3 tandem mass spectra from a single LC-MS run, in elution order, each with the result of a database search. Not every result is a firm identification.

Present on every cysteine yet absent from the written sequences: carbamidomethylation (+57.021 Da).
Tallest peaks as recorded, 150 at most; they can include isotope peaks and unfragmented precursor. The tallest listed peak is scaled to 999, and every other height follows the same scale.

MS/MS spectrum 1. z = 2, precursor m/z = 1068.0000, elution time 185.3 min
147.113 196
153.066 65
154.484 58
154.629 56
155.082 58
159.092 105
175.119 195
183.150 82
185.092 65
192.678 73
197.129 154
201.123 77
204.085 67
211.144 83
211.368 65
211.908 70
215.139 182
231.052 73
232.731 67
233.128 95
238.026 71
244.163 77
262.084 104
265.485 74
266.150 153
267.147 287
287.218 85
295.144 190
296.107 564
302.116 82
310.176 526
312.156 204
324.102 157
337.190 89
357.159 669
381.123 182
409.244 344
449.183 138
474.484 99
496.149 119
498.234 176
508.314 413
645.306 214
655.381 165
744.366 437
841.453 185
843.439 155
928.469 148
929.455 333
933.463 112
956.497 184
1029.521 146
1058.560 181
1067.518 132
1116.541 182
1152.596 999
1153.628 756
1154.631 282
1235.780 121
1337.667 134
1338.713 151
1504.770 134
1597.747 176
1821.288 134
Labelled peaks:
- 147.113: y1 +K
- 310.176: y2 +Y
- 409.244: y3 +V
- 508.314: y4 +V
- 655.381: y5 +F
- 841.453: y6 +W
- 956.497: y7 +D
- 1152.596: y9 +PV
- 1337.667: y11 +GQ
- 215.139: b2 +LT
- 197.129: b2-H2O
- 357.159: b3-H2O
- 312.156: internal PVD
- 381.123: internal CYG
- 449.183: internal DWF
- 496.149: internal CYGD
- 498.234: internal PVDW
- 645.306: internal PVDWF
- 744.366: internal PVDWFV
- 159.092: immonium W
Likeliest peptide: LTCYGDSGQPVDWFVVYK with an M+1 precursor
ID confidence: 0.50
Next best: LTCYGDSGQ(deam)PVDWFVVYK, probability 0.35
The extra dalton could be deamidation or an isotope peak.
From protein: Deoxyribonuclease-2-alpha (DNASE2, O00115); Protein positions: 17-34; Taxon: Homo sapiens

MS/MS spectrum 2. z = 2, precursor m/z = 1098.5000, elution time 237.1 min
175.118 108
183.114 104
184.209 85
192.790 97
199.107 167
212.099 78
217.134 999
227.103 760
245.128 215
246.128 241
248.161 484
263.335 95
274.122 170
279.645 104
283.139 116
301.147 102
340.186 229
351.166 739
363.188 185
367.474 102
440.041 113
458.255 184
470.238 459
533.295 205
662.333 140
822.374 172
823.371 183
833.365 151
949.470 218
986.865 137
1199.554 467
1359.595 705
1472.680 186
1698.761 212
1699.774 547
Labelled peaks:
- 248.161: y2 +TK
- 363.188: y3 +D
- 533.295: y5 +AV
- 662.333: y6 +E
- 949.470: y8 +TW
- 1199.554: y10 +SY
- 1359.595: y11 +C
- 1472.680: y12 +L
- 1698.761: y14 +PE
- 351.166: b4
- 340.186: internal PEL
Likeliest peptide: (pyro)-QAAPFPELCSYTWEAVDTK
ID confidence: 0.99
Next best: n/a
From protein: Cation-independent mannose-6-phosphate receptor (IGF2R, P11717); Protein positions: 41-59; Taxon: Homo sapiens; Residues the ladder does not order: Q1-P4, P6-E7, S10-Y11, T12-W13, A15-V16, T18-K19

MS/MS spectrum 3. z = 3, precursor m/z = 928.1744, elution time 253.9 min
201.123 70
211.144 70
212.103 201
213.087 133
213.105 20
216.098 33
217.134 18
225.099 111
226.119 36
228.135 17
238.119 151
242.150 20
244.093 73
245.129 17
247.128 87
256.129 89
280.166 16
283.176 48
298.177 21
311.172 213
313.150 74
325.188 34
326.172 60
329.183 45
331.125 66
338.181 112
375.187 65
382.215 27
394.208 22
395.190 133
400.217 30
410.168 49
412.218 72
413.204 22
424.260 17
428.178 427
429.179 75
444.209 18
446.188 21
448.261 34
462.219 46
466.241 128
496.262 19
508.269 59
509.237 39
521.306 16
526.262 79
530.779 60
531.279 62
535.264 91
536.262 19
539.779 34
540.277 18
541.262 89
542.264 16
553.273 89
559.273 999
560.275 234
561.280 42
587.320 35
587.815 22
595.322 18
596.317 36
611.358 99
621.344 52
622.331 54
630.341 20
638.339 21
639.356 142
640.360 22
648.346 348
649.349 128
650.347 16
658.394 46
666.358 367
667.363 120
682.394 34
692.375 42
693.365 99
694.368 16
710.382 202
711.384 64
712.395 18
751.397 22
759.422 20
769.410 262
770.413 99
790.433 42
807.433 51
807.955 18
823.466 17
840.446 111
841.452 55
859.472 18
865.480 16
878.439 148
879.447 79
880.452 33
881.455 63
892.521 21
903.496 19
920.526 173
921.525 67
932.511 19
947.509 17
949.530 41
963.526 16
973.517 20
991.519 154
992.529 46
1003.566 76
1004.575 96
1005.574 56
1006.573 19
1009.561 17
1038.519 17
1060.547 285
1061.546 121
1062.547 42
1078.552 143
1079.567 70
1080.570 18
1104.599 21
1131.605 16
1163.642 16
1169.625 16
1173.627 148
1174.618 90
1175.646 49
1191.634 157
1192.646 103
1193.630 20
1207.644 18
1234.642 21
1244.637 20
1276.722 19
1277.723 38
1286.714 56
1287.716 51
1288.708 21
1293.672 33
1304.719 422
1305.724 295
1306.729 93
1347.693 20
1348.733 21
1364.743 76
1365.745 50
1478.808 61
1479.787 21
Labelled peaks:
- 247.128: y2 +DL
- 375.187: y4 +AG
- 462.219: y5 +S
- 559.273: y6 +P
- 769.410: y8 +PL
- 840.446: y9 +A
- 225.099: b2 +SH
- 338.181: b3 +I
- 466.241: b4 +Q
- 553.273: b5 +S
- 666.358: b6 +L
- 878.439: b8 +PD
- 991.519: b9 +L
- 496.262: b9^2
- 1078.552: b10 +S
- 539.779: b10^2
- 1191.634: b11 +L
- 596.317: b11^2
- 1304.719: b12 +L
- 807.955: b15^2 +PNV
- 444.209: y5-H2O
- 541.262: y6-H2O
- 751.397: y8-H2O
- 535.264: b5-H2O
- 648.346: b6-H2O
- 973.517: b9-H2O
- 1060.547: b10-H2O
- 530.779: b10-H2O^2
- 1173.627: b11-H2O
- 587.320: b11-H2O^2
- 1286.714: b12-H2O
- 963.526: b19-NH3^2
- 1163.642: a11
- 1276.722: a12
- 201.123: internal SL
- 211.144: internal LP
- 212.103: internal PN
- 213.087: internal PD
- 216.098: internal QS
- 228.135: internal GGL
- 238.119: internal PSA-H2O
- 242.150: internal IQ
- 244.093: internal AGD
- 256.129: internal PSA
- 280.166: internal SLP-H2O
- 298.177: internal SLP
- 311.172: internal PNV
- 313.150: internal PSAG
- 325.188: internal LPN
- 326.172: internal LPD
- 329.183: internal IQS
- 331.125: internal SAGD
- 412.218: internal PNVT
- 413.204: internal SLPD
- 428.178: internal PSAGD
- 526.262: internal PNVTGG
- 213.105: internal PN+i
- 429.179: internal PSAGD+i
- 531.279: b10-H2O^2+i
- 540.277: b10^2+i
- 542.264: y6-H2O+i
- 560.275: y6+i
- 561.280: y6+2i
- 649.349: b6-H2O+i
- 650.347: b6-H2O+2i
- 667.363: b6+i
- 770.413: y8+i
- 841.452: y9+i
- 879.447: b8+i
- 880.452: b8+2i
- 992.529: b9+i
- 1061.546: b10-H2O+i
- 1062.547: b10-H2O+2i
- 1192.646: b11+i
- 1287.716: b12-H2O+i
- 1288.708: b12-H2O+2i
- 1305.724: b12+i
- 1306.729: b12+2i
Likeliest peptide: SHIQSLPDLSLLPNVTGGLAPLPSAGDL
ID confidence: 0.99
Next best: n/a
From protein: Regulation of nuclear pre-mRNA domain-containing protein 1B (RPRD1B, Q9NQG5); Protein positions: 295-322; Taxon: Homo sapiens; Residues the ladder does not order: S1-H2, P7-D8, P13-V15, T16-L19, P21-L22, A25-G26, D27-L28

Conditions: Sample species: Homo sapiens. Conditions of this sample: material: colon mucosa biopsy (sigmoid); clinical group: ulcerative colitis (non-inflamed tissue); method: nanoLC C18, Q Exactive Plus, positive DDA, label-free. Fragmentation | HCD.